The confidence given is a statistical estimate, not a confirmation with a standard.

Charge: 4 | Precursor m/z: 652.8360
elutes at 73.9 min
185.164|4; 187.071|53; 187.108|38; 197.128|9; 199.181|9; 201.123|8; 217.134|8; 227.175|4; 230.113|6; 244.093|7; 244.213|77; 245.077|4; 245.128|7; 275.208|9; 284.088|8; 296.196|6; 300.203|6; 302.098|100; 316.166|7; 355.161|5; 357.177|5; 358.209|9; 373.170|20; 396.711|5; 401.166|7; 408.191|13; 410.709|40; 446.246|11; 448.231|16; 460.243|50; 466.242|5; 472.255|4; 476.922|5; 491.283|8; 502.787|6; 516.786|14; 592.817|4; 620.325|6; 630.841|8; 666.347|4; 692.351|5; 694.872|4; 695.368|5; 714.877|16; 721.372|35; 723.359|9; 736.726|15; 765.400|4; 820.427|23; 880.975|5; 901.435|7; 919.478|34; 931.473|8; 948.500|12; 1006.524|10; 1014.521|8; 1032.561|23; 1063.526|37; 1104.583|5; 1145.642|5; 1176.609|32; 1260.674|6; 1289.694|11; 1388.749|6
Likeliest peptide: GEDVPVGGHPFQVIIDQVTESEKK
ID confidence: 99%
Modifications: none
Chemical formula: C115H182N30O39
Theoretical neutral mass: 2607.3180 Da
Precursor error: -1.2 ppm
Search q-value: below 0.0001
Species: Entamoeba histolytica
Labelled peaks: 275.208 y2 | 491.283 y4 | 620.325 y5 | 721.372 y6 | 948.500 y8 | 1063.526 y9 | 1176.609 y10 | 1289.694 y11 | 880.975 y15^2 | 1006.524 y18^2 | 1104.583 y20^2 | 736.726 y20^3 | 187.071 b2 | 302.098 b3 | 401.166 b4 | 931.473 y8-NH3 | 466.242 y8-NH3^2 | 284.088 b3-H2O | 373.170 a4 | 197.128 internal-VP | 199.181 internal-II-CO | 201.123 internal-VT | 217.134 internal-PF-CO | 227.175 internal-II | 244.093 internal-DQ | 245.077 internal-ED | 245.128 internal-PF | 296.196 internal-VPV | 357.177 internal-IDQ | 448.231 internal-PVGGH | 472.255 internal-PFQV

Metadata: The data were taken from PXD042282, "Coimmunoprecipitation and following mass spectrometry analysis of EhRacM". Sample species: Entamoeba histolytica HM-1:IMSS. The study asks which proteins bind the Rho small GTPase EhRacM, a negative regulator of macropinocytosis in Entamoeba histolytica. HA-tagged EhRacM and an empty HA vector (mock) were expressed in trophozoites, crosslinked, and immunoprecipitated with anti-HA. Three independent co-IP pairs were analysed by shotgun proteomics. Conditions of this sample: strain: HM-1:IMSS; material: trophozoites; genotype: empty vector (pEhEx-HA mock); treatment: DSP crosslinking; medium: BIS medium; extract: anti-HA co-immunoprecipitation eluate. The digest was prepared with trypsin. Spectra from Orbitrap Fusion Lumos.